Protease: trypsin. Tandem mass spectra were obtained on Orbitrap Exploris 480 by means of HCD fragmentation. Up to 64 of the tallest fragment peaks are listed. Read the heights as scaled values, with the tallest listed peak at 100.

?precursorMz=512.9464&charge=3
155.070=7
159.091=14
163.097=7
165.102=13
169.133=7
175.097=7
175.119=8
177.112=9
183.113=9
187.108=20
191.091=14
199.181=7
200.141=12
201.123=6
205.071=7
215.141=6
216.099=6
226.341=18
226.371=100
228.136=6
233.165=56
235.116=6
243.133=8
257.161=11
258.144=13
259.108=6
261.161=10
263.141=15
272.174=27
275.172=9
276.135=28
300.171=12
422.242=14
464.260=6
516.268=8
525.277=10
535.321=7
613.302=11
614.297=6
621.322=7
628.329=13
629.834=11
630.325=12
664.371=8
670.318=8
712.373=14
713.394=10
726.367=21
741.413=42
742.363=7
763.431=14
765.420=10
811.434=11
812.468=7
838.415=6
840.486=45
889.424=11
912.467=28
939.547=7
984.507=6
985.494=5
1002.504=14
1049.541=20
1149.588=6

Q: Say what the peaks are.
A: 275.172 y2, 422.242 y3, 535.321 y4, 664.371 y5, 811.434 y6, 1049.541 y8, 525.277 y8 2+, 712.373 y11 2+, 261.161 b2, 1002.504 b8, 257.161 y2-H2O, 258.144 y2-NH3, 516.268 y8-H2O 2+, 629.834 y10-H2O 2+, 630.325 y10-NH3 2+, 984.507 b8-H2O, 985.494 b8-NH3, 233.165 a2

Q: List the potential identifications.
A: LFQVHTFEIFQK - 0.99

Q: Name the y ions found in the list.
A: y2, y3, y4, y5, y6, y8 and y11.

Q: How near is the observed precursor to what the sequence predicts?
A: We calculate m/z 512.9452, so the error is +2.4 ppm.

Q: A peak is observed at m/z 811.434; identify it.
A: The peak at m/z 811.434 is y6: the last 6 residues (FEIFQK), charge 1+.